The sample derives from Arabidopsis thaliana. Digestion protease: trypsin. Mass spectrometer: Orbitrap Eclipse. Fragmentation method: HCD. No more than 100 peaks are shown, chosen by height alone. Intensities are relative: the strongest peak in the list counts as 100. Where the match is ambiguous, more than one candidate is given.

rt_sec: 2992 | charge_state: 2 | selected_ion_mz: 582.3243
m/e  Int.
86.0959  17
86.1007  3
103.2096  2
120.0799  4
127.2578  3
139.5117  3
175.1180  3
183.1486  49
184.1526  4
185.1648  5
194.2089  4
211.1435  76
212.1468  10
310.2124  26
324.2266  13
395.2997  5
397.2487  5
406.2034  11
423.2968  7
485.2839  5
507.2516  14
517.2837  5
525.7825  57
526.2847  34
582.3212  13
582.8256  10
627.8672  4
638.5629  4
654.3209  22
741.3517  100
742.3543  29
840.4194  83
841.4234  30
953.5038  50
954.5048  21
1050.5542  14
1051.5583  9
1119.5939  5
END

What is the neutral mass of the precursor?
1162.634 Da; that is (m/z − 1.00728) times 2.

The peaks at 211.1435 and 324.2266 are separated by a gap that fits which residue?
The match is leucine or isoleucine (L/I): gap 113.0831, residue mass 113.0841.

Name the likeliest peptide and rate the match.
IPLVSFTGSSR
Chance of being right: 99%

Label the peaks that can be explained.
y1 = 175.1180, y4 = 406.2034, y5 = 507.2516, y6 = 654.3209, y7 = 741.3517, y8 = 840.4194, y9 = 953.5038, y10 = 1050.5542, y10²⁺ = 525.7825, b2 = 211.1435, b3 = 324.2266, b4 = 423.2968, a2 = 183.1486, a4 = 395.2997, prec²⁺ = 582.3212, PLV internal = 310.2124, immonium L/I = 86.0959, immonium F = 120.0799, a2+i = 184.1526, b2+i = 212.1468, y10²⁺+i = 526.2847, prec²⁺+i = 582.8256, y7+i = 742.3543, y8+i = 841.4234, y9+i = 954.5048, y10+i = 1051.5583

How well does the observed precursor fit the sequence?
The deviation from the calculated m/z of 582.3246 is -0.5 ppm.

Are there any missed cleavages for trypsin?
No, none.

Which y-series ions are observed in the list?
y1, y4, y5, y6, y7, y8, y9 and y10.

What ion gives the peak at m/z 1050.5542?
The peak at m/z 1050.5542 is y10: the last 10 residues (PLVSFTGSSR), charge 1+.